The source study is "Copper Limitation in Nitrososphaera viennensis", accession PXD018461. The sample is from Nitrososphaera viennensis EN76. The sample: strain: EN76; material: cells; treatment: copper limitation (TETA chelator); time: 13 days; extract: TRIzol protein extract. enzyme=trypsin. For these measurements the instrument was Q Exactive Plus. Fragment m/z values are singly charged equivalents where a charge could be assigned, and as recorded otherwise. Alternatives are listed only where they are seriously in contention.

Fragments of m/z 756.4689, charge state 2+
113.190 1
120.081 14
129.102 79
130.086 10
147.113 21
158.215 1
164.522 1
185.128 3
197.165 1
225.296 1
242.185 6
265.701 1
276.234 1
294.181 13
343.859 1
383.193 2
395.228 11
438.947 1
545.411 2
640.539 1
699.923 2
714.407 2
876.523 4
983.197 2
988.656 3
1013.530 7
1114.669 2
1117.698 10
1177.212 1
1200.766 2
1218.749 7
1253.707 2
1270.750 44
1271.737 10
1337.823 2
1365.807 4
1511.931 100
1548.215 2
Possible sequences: {"IKPVRPLAIETFK": "99%"}
Formula: C72H122N18O17
Intensity explained: 87%
Bond coverage: 6 of 12
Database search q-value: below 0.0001
From protein: Elongation factor 1-alpha (ef1a, A0A060HQ54)
Residues whose order the peaks leave open: P3-I9
Identified fragments: [(1511.931, "precursor"), (129.102, "y1-H2O"), (1270.750, "y11"), (147.113, "y1"), (120.081, "immonium F"), (294.181, "y2"), (395.228, "y3"), (1117.698, "b10"), (130.086, "y1-NH3"), (1218.749, "b11"), (242.185, "b2"), (1365.807, "b12"), (988.656, "b9"), (1337.823, "a12"), (1200.766, "b11-H2O"), (699.923, "y12²⁺"), (1253.707, "y11-NH3")]